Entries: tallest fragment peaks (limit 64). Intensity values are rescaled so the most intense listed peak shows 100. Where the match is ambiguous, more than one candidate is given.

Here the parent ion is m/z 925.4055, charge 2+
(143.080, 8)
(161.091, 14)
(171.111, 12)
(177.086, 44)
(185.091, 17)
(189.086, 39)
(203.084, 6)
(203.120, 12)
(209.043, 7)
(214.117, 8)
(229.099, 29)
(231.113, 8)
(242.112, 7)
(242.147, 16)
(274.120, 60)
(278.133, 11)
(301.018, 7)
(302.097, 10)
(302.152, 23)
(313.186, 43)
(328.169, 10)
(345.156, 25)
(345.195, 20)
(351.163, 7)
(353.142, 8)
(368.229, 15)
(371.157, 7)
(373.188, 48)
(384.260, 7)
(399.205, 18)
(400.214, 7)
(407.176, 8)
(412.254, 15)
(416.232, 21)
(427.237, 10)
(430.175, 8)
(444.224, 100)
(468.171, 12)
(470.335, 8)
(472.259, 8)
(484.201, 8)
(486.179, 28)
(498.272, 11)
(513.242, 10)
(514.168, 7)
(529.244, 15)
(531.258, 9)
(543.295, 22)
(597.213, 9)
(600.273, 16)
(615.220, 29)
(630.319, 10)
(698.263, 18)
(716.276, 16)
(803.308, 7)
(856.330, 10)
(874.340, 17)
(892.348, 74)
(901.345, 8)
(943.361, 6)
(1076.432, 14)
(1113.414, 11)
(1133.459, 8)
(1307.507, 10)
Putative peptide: AAMVAVSSGPSPSN[Deamidated]GEETSA, probability 0.95
Formula: C74H120N20O33S; Bond coverage: 12 of 19; Species: Nitrospira moscoviensis; Measured neutral mass: 1848.796 Da; Stretches of unproven order: P10-S11, P12-E16, S19-A20
Ions assigned: 143.08: b(2); 177.09: y(2); 242.11: SGP internal; 274.12: b(3); 278.13: y(3); 302.10: N[Deamidated]GE internal; 302.15: AMV internal; 345.20: a(4); 373.19: b(4); 407.18: y(4); 416.23: a(5); 444.22: b(5); 484.20: PSPSN[Deamidated] internal; 486.18: PSN[Deamidated]GE internal; 543.30: b(6); 615.22: PSN[Deamidated]GEE internal; 630.32: b(7); 874.34: y(9)-H2O; 892.35: y(9); 1076.43: y(11); 1133.46: y(12); 1307.51: y(14)

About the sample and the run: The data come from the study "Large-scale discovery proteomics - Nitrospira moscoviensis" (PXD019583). The sample analysed here came from Nitrospira moscoviensis. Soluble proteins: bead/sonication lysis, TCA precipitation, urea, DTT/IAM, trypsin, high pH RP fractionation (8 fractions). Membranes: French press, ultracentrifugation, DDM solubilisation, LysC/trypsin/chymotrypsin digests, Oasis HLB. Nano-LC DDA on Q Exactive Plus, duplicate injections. Sample conditions: run type: fraction series; strain: M-1; genome: NZ_CP011801.1; material: cells; medium: NOB mineral salts medium with nitrite; setting: membrane bioreactor, steady state; extract: soluble protein fraction, high pH reversed-phase fractionated; fraction: high pH fraction 2. The peptides result from digestion with trypsin.